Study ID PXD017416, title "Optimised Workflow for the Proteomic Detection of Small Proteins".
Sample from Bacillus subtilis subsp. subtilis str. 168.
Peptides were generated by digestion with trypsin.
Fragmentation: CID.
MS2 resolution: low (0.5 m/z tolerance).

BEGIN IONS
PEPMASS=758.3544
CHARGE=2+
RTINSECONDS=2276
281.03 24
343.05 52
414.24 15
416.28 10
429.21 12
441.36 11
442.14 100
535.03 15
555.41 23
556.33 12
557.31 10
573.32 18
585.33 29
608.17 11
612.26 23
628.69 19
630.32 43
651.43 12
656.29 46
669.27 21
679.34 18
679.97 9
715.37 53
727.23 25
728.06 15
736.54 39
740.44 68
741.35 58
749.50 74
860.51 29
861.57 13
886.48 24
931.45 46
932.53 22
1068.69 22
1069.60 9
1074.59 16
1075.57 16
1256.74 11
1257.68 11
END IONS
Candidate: (+57.02)-GGEFHAVMGPNGTGK
Confidence in the match: less likely
Could also be: none
Measured neutral mass: 1514.694 Da
Peaks accounted for:
* 573.32 = y6
* 630.32 = y7 +G
* 860.51 = y9 +VM
* 931.45 = y10 +A
* 1068.69 = y11 +H
* 535.03 = y11++
* 585.33 = b5
* 656.29 = b6 +A
* 886.48 = b8 +VM
* 555.41 = y6-H2O
* 612.26 = y7-H2O
* 749.50 = parent-H2O++
* 861.57 = y9 isotope
* 932.53 = y10 isotope
* 1069.60 = y11 isotope